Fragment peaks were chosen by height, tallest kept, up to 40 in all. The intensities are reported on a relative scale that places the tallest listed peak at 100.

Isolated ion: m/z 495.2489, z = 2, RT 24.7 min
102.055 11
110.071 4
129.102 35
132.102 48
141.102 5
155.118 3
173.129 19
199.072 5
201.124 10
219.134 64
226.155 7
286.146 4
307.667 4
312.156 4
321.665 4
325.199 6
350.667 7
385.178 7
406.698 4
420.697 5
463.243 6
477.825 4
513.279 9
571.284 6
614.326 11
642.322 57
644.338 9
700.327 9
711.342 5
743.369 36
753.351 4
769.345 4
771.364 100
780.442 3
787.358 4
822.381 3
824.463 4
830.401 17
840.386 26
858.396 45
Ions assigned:
y1: 132.102
y2: 219.134
b3: 325.199
b5: 513.279
b6: 642.322
b6^2: 321.665
b7: 771.364
b8: 858.396
y2-H2O: 201.124
b7-H2O: 753.351
b8-H2O: 840.386
b8-H2O^2: 420.697
a2: 141.102
a6: 614.326
a7: 743.369
a8: 830.401
int(PRSTE): 571.284
int(PRSTEE): 700.327
imm. E: 102.055
Match: APRSTEESL
Confidence: 99%
Molecular formula: C40H68N12O17; Explained intensity: 76%; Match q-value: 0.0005; Protein's organism: Homo sapiens

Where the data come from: organism=Homo sapiens. Sample details: clinical group: metastatic ovarian cancer; extract: HLA class I immunopeptidome. The peptides were not produced by a protease digestion step. Instrument: Orbitrap Eclipse (fragmentation by HCD).